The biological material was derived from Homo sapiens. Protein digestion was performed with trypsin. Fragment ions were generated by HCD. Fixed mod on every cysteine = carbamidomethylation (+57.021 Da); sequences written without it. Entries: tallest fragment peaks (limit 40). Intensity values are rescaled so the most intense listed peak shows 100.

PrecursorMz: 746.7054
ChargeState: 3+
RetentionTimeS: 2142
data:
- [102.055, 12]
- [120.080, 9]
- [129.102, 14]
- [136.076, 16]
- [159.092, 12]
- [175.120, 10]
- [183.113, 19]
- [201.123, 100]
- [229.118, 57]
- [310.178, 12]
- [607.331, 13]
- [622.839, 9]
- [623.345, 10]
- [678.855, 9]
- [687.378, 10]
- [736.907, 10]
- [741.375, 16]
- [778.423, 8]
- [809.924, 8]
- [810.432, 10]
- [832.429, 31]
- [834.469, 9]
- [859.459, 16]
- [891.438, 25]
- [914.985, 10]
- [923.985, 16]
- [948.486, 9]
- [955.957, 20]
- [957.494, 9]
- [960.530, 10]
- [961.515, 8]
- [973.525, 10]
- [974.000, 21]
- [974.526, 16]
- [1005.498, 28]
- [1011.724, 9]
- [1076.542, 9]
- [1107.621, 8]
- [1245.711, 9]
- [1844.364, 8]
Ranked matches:
1. EVVEYM(+15.99)VQHFKPQIFGDR | almost certain, 99%
Modified residues: oxidation on M6
Molecular formula: C102H152N26O29S
Theoretical neutral mass: 2237.0939 Da
Mass error: +0.2 ppm
Share of listed intensity explained: 59%
Backbone bonds with an ion: 9 of 17
Taxon: Homo sapiens
Observed mass: 2237.094 Da
Identified fragments: a1+ = 102.055 | imm(F) = 120.080 | imm(Y) = 136.076 | y1+ = 175.120 | a2+ = 201.123 | b2+ = 229.118 | b3-H2O+ = 310.178 | y5+ = 607.331 | y10++ = 622.839 | y10++ 13C = 623.345 | y13++ = 809.924 | y13++ 13C = 810.432 | y7+ = 832.429 | y14++ = 891.438 | y15++ = 955.957 | y8+ = 960.530 | y16++ = 1005.498